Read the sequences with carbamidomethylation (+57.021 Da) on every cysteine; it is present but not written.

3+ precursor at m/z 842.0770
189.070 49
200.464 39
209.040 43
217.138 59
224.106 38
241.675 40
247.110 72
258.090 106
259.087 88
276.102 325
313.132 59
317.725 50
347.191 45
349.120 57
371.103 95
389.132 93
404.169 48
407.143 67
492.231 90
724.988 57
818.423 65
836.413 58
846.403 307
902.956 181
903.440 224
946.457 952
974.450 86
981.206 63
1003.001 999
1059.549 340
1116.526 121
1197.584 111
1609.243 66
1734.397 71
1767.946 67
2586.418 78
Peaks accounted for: {"1003.001": "y17++", "946.457": "y16++", "1059.549": "y18++", "276.102": "b3", "846.403": "y14++", "902.956": "y15++", "258.090": "b3-H2O", "389.132": "b4-H2O", "407.143": "b4", "836.413": "prec-NH3+++", "189.070": "b2"}
Sequences that fit:
- MGSMIISLTETVCATNLCNRPR	very likely, 90%
Modified residues: only the fixed ones | Share of listed intensity explained: 66% | Cleavages seen: 7 of 21 | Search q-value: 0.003 | Protein: Urokinase plasminogen activator surface receptor (Plaur, P35456) | Position in protein: 82-103 | Order not fixed by the main ion series: M1-G2, T9-R22

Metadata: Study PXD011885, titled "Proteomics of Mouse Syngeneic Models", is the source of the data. Sample origin: Mus musculus. Recorded for this sample: strain: MC38; tumor type: colorectal cancer; extract: membrane-enriched fraction. The proteins underwent trypsin digestion. Mass spectrometer: Q Exactive. Fragmentation method: HCD.